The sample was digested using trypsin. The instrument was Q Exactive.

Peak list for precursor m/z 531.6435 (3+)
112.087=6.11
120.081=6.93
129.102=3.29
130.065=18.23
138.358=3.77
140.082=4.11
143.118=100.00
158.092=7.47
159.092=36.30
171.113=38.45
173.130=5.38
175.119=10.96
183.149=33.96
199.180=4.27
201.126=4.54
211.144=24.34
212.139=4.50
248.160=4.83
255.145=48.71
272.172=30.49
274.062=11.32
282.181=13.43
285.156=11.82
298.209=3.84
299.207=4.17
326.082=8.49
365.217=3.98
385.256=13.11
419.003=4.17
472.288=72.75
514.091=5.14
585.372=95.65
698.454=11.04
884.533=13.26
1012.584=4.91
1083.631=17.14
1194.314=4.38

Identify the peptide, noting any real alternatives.
- GLEPLAQWLLSLPR, 0.99

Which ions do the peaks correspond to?
y1 175.119 | y2 272.172 | y3 385.256 | y4 472.288 | y5 585.372 | y6 698.454 | y7 884.533 | y9 1083.631 | b2 171.113 | y1-NH3 158.092 | y2-NH3 255.145 | a2 143.118 | internal PL-CO 183.149 | internal PL 211.144 | internal PLA 282.181 | imm R-NH3 112.087 | imm W 159.092

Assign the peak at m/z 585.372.
Assignment for m/z 585.372: y5, i.e. the last 5 residues (LSLPR), charge 1+.

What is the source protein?
S1 RNA binding domain protein (BG04_2510, A0A0B6AUT3), residues 127 to 140.

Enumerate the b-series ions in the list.
b2.

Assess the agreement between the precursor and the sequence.
The error is 0.0 ppm relative to the theoretical m/z of 531.6435.